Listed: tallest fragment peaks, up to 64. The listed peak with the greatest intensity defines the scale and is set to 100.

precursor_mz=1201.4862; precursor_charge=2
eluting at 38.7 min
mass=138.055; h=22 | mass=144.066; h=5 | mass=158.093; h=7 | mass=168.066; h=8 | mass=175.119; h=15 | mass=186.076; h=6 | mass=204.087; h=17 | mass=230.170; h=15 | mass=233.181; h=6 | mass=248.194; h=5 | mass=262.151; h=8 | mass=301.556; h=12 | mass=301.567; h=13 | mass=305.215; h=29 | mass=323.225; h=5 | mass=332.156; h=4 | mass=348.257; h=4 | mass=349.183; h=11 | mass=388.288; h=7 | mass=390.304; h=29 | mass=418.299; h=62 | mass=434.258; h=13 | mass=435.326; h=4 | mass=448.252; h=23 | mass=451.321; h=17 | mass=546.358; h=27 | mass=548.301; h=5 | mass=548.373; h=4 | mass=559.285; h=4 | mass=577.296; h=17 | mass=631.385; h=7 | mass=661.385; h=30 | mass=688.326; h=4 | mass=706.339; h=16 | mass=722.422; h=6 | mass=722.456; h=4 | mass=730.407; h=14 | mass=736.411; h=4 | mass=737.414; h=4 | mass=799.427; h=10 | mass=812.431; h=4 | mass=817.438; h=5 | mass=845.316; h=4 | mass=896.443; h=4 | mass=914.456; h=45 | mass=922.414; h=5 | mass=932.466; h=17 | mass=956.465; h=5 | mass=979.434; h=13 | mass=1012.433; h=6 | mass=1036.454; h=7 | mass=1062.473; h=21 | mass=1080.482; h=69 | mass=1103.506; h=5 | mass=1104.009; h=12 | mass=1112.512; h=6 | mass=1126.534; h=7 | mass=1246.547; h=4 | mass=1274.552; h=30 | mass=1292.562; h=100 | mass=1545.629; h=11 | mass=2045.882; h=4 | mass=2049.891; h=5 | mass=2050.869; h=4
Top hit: [TMTpro]-LQDS[Phospho]S[Phospho]DPDTGSEEEVSSR (possible) / [TMTpro]-LQDS[Phospho]SDPDT[Phospho]GSEEEVSSR (possible) / [TMTpro]-LQDSS[Phospho]DPDT[Phospho]GSEEEVSSR (unlikely)
Localization is not certain.
From protein: Rho guanine nucleotide exchange factor 2 (Arhgef2, Q60875)
Location: 936-953
Protein's organism: Mus musculus
Neutral mass: 2400.958 Da
Peak annotations, taking the likeliest candidate: [(158.09, "y1-NH3"), (175.12, "y1"), (262.15, "y2"), (305.22, "cleaved tag"), (332.16, "y3-NH3"), (349.18, "y3"), (390.30, "a1"), (418.30, "b1"), (448.25, "y4"), (546.36, "b2"), (559.29, "y5-H2O"), (577.30, "y5"), (661.39, "b3"), (688.33, "y6-H2O"), (706.34, "y6"), (730.41, "b4-H3PO4"), (922.41, "y8"), (979.43, "y9"), (1012.43, "b6-H3PO4"), (1062.47, "y10-H2O"), (1080.48, "y10"), (1274.55, "y12-H2O"), (1292.56, "y12")]

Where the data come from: Derived from Mus musculus. Conditions of this sample: material: brain. The sample was digested using trypsin. MS/MS on Q Exactive HF, fragmentation by HCD.